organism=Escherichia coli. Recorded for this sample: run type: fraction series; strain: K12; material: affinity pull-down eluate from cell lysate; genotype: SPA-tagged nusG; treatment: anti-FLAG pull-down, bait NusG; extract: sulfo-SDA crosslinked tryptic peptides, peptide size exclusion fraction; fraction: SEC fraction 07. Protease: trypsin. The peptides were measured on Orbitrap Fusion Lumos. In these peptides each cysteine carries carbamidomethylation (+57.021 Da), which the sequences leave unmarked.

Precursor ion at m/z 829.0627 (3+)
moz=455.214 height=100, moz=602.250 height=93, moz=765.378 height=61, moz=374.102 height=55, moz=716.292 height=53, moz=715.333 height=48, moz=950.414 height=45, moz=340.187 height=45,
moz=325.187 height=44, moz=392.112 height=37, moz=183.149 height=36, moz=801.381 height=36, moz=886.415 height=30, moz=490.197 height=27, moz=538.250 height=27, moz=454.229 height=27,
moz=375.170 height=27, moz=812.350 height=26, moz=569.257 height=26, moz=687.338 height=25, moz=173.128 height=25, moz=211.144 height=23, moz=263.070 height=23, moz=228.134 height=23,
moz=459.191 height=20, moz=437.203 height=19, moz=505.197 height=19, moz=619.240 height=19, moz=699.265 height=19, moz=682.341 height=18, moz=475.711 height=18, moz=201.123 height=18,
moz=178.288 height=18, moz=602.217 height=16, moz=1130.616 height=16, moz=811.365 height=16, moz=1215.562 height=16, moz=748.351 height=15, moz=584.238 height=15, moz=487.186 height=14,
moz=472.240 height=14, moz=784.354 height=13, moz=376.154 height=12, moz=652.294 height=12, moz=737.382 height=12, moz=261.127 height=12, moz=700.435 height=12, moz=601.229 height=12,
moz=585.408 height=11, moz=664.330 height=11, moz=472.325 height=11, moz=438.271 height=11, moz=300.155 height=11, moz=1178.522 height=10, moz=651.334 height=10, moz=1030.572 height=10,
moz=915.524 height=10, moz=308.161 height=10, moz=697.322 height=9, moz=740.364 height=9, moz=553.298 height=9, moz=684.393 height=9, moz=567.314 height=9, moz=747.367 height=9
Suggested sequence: SIVEAALLDTMYDLPSM(ox)EDVEK (60%)
Assigned peaks: 950.414 = y8; 475.711 = y8 2+; 1178.522 = y10; 201.123 = b2; 684.393 = b7; 472.240 = y4-H2O; 886.415 = y8-CH4SO; 553.298 = b6-H2O; 173.128 = a2